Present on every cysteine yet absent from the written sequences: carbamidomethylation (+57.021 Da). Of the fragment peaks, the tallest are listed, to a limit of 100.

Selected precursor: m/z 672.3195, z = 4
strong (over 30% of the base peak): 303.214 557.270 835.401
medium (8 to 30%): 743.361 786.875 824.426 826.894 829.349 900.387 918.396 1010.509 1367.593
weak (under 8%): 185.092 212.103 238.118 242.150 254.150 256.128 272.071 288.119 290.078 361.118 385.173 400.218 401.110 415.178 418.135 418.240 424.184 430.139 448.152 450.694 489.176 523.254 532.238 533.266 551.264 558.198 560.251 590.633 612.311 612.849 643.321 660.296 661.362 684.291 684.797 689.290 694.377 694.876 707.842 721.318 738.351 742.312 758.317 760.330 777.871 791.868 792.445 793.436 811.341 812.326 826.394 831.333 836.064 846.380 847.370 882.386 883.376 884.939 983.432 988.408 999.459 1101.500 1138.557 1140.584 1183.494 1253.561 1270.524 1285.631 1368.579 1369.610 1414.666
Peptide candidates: {"GTLQCEASAVPSAEFQWYKDDKR": "99%"}
PTMs: only the fixed ones | Calculated monoisotopic mass: 2685.2493 Da | Precursor mass error: -0.2 ppm | Share of listed intensity explained: 79% | Bonds covered: 18 of 22 | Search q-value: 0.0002 | Protein: Neurotrimin (NTM, Q9P121)
Peak labels: y2 = 303.214, y3 = 418.240, y4 = 533.266, y5 = 661.362, y6 = 824.426, y7 = 1010.509, y8 = 1138.557, y9 = 1285.631, y9^2+ = 643.321, y10 = 1414.666, y10^2+ = 707.842, y11^2+ = 743.361, y12^2+ = 786.875, y13^2+ = 835.401, y13^3+ = 557.270, y14^2+ = 884.939, b4 = 400.218, b5 = 560.251, b6 = 689.290, b7 = 760.330, b8 = 847.370, b9 = 918.396, y12-H2O^2+ = 777.871, y13-H2O^2+ = 826.394, y13-NH3^2+ = 826.894, b3-H2O = 254.150, b7-H2O = 742.312, b8-H2O = 829.349, b9-H2O = 900.387, b10-H2O = 999.459, int PS = 185.092, int PSA-H2O = 238.118, int LQ = 242.150, int PSA = 256.128, int CE-H2O = 272.071, int EAS = 288.119, int CE = 290.078, int CEA = 361.118, int PSAE = 385.173, int QCE = 418.135, int CEAS = 448.152, int QCEA = 489.176, int PSAEF = 532.238, int PSAEFQ = 660.296

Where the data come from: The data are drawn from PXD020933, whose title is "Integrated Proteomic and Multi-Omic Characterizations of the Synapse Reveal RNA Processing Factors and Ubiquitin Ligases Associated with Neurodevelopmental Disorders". Species in the dataset: Homo sapiens and Mus musculus. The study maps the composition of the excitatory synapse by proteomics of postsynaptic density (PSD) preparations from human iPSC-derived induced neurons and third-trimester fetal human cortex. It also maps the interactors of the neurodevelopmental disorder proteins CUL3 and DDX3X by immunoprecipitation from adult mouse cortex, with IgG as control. Sample conditions: material: fetal cortex; time: third trimester; extract: postsynaptic density fraction. The protease used was trypsin. Spectra were recorded on Q Exactive using HCD fragmentation.